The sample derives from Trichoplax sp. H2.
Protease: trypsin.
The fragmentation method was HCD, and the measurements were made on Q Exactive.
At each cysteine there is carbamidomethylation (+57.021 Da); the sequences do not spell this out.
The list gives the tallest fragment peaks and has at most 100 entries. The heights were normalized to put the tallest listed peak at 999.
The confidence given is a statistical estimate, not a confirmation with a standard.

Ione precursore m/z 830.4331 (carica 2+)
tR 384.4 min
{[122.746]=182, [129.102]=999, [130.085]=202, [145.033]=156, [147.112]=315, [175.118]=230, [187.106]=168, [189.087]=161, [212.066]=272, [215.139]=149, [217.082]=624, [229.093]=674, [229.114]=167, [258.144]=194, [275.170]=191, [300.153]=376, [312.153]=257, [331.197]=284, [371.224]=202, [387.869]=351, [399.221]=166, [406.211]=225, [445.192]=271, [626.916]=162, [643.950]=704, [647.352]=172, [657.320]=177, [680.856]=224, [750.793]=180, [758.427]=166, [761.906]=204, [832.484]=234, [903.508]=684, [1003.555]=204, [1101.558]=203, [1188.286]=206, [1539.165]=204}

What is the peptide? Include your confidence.
LADVEEKIDQLMQK
Probability correct: 0.99
Also possible: none close

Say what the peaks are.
{"y1-H2O": 129.10, "b3": 300.15, "y1": 147.11, "y3": 406.21, "y11^2+": 680.86, "y8": 1003.56, "a4": 371.22, "y1-NH3": 130.09, "y2-NH3": 258.14, "y2": 275.17, "y5": 647.35, "b4": 399.22}